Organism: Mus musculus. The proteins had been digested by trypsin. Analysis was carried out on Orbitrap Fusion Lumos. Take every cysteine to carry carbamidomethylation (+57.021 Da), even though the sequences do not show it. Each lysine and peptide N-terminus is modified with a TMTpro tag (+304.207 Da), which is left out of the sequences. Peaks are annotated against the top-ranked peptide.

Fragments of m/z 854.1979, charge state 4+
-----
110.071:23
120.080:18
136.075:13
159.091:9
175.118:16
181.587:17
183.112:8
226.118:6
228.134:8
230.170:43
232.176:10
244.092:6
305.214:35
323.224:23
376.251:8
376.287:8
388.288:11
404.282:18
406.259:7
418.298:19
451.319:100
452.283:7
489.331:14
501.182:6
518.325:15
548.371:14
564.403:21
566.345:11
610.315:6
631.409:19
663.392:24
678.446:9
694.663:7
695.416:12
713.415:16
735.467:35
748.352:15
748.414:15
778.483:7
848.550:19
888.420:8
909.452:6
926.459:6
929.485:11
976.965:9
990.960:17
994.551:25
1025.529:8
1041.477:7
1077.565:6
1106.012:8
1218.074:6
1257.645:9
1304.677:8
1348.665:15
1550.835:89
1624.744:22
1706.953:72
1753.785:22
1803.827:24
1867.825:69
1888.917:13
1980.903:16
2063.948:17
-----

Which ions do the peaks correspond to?
305.214 = whole tag; 418.298 = b1; 451.319 = y1; 564.403 = y2; 610.315 = b8^2; 678.446 = y3; 735.467 = y4; 748.352 = b10^2; 748.414 = b4; 848.550 = y5; 990.960 = b14^2; 1041.477 = b15^2; 1218.074 = b19-18^2; 1348.665 = b9; 1624.744 = b11; 1753.785 = b12; 1803.827 = b13-64; 1867.825 = b13; 1980.903 = b14; 2063.948 = b15-18

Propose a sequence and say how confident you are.
ITNDAREDEM[+15.9949]EENLTQVGSILGNLK
Estimated confidence: very strong
Likely also present: VNLFTDFDK, 2+, precursor 853.98. Ions: 518.325 = b2; 566.345 = y2; 631.409 = b3; 713.415 = y3; 929.485 = y5; 994.551 = b6